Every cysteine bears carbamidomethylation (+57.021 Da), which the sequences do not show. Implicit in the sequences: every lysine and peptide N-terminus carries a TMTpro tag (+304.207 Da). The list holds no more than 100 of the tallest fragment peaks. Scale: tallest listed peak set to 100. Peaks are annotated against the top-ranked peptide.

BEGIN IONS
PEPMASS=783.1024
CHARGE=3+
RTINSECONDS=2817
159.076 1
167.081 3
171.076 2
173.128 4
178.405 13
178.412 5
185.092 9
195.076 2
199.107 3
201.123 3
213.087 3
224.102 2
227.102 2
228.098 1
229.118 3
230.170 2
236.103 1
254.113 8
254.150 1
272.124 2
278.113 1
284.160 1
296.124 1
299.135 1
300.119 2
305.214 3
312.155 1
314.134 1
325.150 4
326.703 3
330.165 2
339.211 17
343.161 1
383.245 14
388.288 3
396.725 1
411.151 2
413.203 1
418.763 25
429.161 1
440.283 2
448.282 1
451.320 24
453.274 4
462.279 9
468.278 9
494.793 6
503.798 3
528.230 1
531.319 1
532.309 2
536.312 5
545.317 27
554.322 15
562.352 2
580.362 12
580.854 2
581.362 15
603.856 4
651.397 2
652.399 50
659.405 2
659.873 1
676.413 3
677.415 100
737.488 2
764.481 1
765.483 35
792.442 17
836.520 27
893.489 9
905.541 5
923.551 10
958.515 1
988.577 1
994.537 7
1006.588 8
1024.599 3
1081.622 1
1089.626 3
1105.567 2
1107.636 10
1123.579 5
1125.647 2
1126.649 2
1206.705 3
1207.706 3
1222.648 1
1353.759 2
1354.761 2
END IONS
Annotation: y3 (677.415), b3 (652.399), b4 (765.483), b5 (836.520), y1 (451.320), y3++ (339.211), y4 (792.442), b2 (581.362), y2 (580.362), b6 (923.551), b8-H2O (1107.636), y5 (893.489), b1 (468.278), int(DP-CO) (185.092), b7-H2O (1006.588), y6 (994.537), y7 (1123.579), b6-H2O (905.541), int(TV-CO) (173.128), int(TV) (201.123), intact tag (305.214), b9-H2O isotope (1207.706), b9-H2O (1206.705), int(PE-CO) (199.107), b7 (1024.599), int(DP) (213.087), int(VE) (229.118), b8 isotope (1126.649), y7-H2O (1105.567), int(TVE) (330.165), int(PE) (227.102), b8 (1125.647), b10 isotope (1354.761), a4 (737.488), y3-H2O (659.405), b10 (1353.759), y2-H2O (562.352), a1 (440.283), int(TVE-H2O) (312.155), y8 (1222.648), y4++ (396.725), int(TDP-H2O) (296.124), int(TDP) (314.134), int(AS) (159.076)
Ranked matches:
- YIAIASTTVETTDPEK | near certain
Mods: only the fixed ones | Intensity explained: 68% | Bonds covered: 15 of 15 | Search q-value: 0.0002 | Order not shown by the fragments: none

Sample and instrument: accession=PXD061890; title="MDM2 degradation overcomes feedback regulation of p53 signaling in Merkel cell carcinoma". This one is from Homo sapiens. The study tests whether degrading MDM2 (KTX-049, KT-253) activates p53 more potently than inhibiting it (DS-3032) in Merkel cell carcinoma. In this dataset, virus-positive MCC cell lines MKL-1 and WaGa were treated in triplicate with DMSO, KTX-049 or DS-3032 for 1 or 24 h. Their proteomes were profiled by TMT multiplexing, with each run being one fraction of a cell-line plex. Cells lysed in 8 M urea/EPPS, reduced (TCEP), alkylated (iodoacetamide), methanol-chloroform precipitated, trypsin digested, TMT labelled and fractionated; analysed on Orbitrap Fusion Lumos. Enzyme used for proteolysis: trypsin. These are HCD spectra acquired on Orbitrap Fusion Lumos.